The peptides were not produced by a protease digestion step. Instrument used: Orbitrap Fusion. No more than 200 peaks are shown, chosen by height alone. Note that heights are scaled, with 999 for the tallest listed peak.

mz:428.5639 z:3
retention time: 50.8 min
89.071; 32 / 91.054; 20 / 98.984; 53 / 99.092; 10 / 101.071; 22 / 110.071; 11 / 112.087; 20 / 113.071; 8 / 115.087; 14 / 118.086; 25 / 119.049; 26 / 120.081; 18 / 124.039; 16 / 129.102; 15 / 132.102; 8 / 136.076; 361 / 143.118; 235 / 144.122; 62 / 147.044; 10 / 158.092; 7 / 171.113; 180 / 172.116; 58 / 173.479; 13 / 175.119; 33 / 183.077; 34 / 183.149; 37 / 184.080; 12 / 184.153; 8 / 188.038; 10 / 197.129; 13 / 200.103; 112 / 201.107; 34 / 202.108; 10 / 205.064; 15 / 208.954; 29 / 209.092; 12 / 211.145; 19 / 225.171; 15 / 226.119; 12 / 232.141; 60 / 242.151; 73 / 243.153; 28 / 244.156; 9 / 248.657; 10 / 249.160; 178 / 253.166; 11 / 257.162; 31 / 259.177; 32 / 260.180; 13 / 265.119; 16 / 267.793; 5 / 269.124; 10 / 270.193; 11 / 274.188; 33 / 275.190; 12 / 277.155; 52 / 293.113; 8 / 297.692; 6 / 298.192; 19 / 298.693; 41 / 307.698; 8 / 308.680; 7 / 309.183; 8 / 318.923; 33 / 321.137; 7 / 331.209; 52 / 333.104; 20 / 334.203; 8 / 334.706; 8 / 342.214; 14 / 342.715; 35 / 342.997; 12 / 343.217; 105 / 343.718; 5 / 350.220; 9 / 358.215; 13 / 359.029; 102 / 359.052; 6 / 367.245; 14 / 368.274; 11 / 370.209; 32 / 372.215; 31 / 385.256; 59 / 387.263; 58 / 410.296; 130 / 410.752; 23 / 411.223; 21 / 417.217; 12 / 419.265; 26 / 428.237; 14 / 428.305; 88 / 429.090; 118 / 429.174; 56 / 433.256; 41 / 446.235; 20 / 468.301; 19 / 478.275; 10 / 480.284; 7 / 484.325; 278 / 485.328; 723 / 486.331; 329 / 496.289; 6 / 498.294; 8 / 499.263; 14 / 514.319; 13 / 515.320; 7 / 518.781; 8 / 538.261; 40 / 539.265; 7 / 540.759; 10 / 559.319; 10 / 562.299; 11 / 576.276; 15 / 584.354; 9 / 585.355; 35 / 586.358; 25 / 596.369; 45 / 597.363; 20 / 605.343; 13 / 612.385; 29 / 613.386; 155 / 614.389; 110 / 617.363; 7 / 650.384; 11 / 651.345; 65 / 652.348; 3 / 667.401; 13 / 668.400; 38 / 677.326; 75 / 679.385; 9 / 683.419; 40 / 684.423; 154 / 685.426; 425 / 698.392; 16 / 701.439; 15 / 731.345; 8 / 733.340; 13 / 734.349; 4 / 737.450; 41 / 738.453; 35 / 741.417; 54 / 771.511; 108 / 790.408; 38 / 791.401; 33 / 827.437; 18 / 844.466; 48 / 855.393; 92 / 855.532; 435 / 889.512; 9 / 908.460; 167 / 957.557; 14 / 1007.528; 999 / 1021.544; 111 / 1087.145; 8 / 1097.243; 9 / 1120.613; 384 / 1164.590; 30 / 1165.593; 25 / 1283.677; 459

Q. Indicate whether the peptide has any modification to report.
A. No, none.

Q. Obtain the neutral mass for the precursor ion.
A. 1282.670 Da = 3 × (m/z − 1.00728).

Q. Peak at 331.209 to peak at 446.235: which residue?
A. Between the peaks lies a gap of 115.026, matching aspartate (D), for which the residue mass is 115.027.

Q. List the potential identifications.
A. YLYERIDGRV
Estimated confidence: 0.99

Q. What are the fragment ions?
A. 118.086 is y1 | 274.188 is y2 | 331.209 is y3 | 446.235 is y4 | 559.319 is y5 | 358.215 is y6(2+) | 844.466 is y7 | 1007.528 is y8 | 1120.613 is y9 | 277.155 is b2 | 257.162 is y2-17 | 698.392 is y6-17 | 827.437 is y7-17 | 249.160 is a2 | 1283.677 is prec | 562.299 is int(LYER) | 112.087 is imm. R-17 | 136.076 is imm. Y | 275.190 is y2 13C

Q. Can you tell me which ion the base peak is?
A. For m/z 1007.528, the assignment is y8: the last 8 residues (YERIDGRV), charge 1+.